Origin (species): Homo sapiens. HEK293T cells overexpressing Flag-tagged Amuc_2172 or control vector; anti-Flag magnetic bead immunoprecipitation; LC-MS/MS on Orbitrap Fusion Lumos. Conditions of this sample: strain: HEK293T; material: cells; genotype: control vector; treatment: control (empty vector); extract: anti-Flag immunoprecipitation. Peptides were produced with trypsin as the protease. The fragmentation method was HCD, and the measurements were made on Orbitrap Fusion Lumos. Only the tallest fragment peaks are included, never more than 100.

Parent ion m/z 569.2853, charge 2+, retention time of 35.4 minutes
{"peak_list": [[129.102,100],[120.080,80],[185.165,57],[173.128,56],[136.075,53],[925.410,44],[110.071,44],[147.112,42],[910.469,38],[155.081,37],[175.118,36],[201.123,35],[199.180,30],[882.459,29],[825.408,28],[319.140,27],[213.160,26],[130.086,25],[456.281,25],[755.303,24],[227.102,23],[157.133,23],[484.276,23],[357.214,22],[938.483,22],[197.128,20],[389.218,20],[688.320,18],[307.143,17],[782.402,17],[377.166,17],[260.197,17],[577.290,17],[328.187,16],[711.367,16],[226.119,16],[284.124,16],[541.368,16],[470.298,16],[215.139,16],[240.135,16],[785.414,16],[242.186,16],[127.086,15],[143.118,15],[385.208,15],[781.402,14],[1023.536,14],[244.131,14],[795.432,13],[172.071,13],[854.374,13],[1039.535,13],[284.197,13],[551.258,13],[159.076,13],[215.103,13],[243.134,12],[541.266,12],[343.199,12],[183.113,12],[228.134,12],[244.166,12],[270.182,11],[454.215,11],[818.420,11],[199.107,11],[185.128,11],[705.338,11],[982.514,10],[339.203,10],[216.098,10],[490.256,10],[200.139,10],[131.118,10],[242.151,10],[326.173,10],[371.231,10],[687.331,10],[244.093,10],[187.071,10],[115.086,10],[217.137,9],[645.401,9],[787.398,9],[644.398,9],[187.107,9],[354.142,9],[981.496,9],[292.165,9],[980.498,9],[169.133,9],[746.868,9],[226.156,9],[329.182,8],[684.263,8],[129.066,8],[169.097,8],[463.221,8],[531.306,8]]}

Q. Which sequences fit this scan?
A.
1. VIAVADDFC(cam)K [confident]

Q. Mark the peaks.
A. 147.11 y1; 307.14 y2; 454.22 y3; 684.26 y5; 755.30 y6; 854.37 y7; 925.41 y8; 213.16 b2; 284.20 b3; 129.10 y1-H2O; 130.09 y1-NH3; 185.17 a2; 120.08 Imm-F